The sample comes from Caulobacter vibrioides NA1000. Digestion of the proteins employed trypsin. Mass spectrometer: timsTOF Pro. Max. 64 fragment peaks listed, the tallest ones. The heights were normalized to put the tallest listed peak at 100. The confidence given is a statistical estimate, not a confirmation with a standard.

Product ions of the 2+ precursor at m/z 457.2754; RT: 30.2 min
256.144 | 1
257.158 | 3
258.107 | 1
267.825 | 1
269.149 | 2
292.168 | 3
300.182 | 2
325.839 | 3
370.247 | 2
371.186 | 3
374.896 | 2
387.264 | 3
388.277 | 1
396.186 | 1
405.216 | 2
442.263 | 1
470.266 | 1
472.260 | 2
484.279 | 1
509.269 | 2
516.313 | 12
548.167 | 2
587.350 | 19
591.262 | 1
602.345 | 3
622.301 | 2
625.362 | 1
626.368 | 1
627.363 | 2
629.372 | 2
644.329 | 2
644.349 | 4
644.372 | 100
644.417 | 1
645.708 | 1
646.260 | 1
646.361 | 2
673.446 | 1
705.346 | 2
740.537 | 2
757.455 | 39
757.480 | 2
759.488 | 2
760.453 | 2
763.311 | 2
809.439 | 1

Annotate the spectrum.
257.158 y2-NH3; 258.107 int GAE; 370.247 y3-NH3; 509.269 b6-H2O; 516.313 y4; 587.350 y5; 644.372 y6; 757.455 y7

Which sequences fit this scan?
GVIGAELVR
Chance of being right: 99%
Also possible: none

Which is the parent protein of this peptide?
Uncharacterized protein (CCNA_02986, A0A0H3CB51), residues 132 to 140.